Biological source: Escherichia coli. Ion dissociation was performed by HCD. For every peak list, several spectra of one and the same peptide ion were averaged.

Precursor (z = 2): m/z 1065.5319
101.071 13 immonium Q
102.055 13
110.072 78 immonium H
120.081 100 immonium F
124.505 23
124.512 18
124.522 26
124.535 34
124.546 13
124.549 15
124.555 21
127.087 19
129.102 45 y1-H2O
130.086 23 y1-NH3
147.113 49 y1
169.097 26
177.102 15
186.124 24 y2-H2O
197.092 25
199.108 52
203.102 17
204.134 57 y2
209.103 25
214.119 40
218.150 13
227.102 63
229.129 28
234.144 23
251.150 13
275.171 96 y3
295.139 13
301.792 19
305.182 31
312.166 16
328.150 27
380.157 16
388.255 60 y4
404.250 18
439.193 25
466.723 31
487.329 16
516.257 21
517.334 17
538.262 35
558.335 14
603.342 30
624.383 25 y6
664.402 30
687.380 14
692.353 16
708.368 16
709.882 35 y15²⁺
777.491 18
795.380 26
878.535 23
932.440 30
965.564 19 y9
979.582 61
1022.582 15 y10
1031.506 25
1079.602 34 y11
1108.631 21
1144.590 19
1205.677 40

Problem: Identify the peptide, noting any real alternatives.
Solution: LNS[Phospho]AVFPGGQGGPLMHVIAGK
Confidence in the match: 0.99

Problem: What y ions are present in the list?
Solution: y1, y2, y3, y4, y6, y9, y10, y11 and y15.